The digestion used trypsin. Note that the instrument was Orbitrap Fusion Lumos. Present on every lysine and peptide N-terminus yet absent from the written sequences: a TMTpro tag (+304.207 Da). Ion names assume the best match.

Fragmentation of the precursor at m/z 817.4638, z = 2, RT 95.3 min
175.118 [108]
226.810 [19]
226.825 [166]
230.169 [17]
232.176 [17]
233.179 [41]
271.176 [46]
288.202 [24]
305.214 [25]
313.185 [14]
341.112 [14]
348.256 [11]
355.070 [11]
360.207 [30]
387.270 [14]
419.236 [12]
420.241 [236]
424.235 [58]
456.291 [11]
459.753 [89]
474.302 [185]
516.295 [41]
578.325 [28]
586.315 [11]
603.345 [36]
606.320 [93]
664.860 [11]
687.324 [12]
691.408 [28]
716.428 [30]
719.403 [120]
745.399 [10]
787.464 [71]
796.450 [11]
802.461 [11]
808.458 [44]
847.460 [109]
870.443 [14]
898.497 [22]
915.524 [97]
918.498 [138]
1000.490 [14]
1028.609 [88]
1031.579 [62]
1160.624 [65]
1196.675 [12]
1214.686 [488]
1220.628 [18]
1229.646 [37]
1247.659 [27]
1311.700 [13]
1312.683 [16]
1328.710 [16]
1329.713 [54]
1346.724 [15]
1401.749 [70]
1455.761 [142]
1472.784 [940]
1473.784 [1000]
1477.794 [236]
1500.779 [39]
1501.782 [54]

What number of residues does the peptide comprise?
It contains 11 residues.

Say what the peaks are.
mz,ion
175.118,y1 +R
288.202,y2 +I
387.270,y3 +V
474.302,y4 +S
603.345,y5 +E
716.428,y6 +I
787.464,y7 +A
915.524,y8 +Q
1028.609,y9 +L
1214.686,y10 +W
420.241,b1 +D
606.320,b2 +W
719.403,b3 +L
847.460,b4 +Q
918.498,b5 +A
1031.579,b6 +I
1160.624,b7 +E
1247.659,b8 +S
1346.724,b9 +V
271.176,y2-NH3
456.291,y4-H2O
586.315,y5-NH3
898.497,y8-NH3
1196.675,y10-H2O
1229.646,b8-H2O
1328.710,b9-H2O
578.325,a2
691.408,a3
808.458,p-H2O++
313.185,int(LQA)
305.214,intact tag

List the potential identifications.
DWLQAIESVIR (0.99)

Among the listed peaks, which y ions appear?
y1, y2, y3, y4, y5, y6, y7, y8, y9 and y10.

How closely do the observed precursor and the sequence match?
From the calculated m/z, 817.4653, an error of -1.8 ppm follows.

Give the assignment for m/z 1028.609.
That's y9 at m/z 1028.609, in other words the last 9 residues (LQAIESVIR), charge 1+.